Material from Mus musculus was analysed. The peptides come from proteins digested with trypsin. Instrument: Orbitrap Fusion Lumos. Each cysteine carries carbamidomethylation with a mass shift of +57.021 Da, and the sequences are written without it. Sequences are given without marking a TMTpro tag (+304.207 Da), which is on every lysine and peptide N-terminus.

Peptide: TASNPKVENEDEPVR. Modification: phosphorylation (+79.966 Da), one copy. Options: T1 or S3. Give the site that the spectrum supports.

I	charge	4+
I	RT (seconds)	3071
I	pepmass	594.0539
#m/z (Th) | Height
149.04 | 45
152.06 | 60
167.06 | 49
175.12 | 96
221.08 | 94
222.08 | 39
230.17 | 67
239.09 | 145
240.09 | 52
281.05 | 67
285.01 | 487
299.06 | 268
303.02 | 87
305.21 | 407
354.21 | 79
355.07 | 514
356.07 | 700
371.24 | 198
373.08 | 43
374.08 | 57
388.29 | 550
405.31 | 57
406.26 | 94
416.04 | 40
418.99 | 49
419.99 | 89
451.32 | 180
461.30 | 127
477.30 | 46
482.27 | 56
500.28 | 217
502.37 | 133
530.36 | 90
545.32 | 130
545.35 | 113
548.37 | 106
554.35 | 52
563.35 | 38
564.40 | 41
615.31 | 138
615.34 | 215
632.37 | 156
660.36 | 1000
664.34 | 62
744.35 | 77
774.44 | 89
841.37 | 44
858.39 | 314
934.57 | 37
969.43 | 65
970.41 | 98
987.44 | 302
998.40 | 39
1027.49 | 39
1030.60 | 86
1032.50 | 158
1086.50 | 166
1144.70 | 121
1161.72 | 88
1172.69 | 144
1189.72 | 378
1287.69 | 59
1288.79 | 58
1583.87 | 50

S3 is the site: TAS(+79.97)NPKVENEDEPVR. b1 at 406.26 and b2 at 477.30: consistent with S3, not with T1.

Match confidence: very high
Marked peaks: 660.36 = b4-H3PO4; 305.21 = cleaved tag; 1189.72 = b6-H3PO4; 858.39 = y7; 987.44 = y8; 500.28 = y4; 371.24 = y3; 1086.50 = y9; 615.31 = y5; 970.41 = y8-NH3; 175.12 = y1; 406.26 = b1; 354.21 = y3-NH3; 744.35 = y6; 969.43 = y8-H2O; 1287.69 = b6; 1288.79 = b7-H3PO4; 482.27 = y4-H2O; 477.30 = b2; 841.37 = y7-NH3